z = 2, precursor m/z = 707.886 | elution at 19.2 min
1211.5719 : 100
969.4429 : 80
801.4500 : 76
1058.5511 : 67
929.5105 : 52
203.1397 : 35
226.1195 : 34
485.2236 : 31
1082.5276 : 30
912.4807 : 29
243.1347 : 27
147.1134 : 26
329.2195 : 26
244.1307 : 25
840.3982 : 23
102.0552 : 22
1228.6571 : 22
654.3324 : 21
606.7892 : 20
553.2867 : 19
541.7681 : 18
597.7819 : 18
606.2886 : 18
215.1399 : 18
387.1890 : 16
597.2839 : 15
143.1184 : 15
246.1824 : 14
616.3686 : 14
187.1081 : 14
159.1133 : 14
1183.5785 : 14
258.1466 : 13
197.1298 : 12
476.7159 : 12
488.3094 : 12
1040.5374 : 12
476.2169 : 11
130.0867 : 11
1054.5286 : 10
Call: VSGLEQGQQELVK
Confidence: confident
Modified residues: none
Share of listed intensity explained: 51%
Bonds covered: 9 of 12
Order not fixed by the main ion series: V1-S2, G7-Q8, E10-L11
Peak identities:
  801.4500 y7
  1058.5511 y9
  929.5105 y8
  226.1195 b3-H2O
  912.4807 y8-NH3
  243.1347 int. LE
  147.1134 y1
  244.1307 b3
  102.0552 imm(E)
  1228.6571 y11
  215.1399 int. LE-CO
  387.1890 int. SGLE
  597.2839 b6-NH3
  246.1824 y2
  616.3686 y5
  187.1081 b2
  159.1133 a2
  258.1466 int. SGL
  488.3094 y4
  1040.5374 y9-H2O
  130.0867 y1-NH3

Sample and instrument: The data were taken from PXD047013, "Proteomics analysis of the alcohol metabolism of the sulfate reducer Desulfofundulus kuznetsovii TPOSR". The biological source of the sample is Desulfofundulus sp. TPOSR. The sample: strain: TPOSR (DSM 110707); genome: GCF_011393055.1; material: cells; treatment: lactate (20 mM) as electron donor; time: mid-exponential phase. Proteins were proteolysed with trypsin. Run on Orbitrap Exploris 480, fragmented with HCD.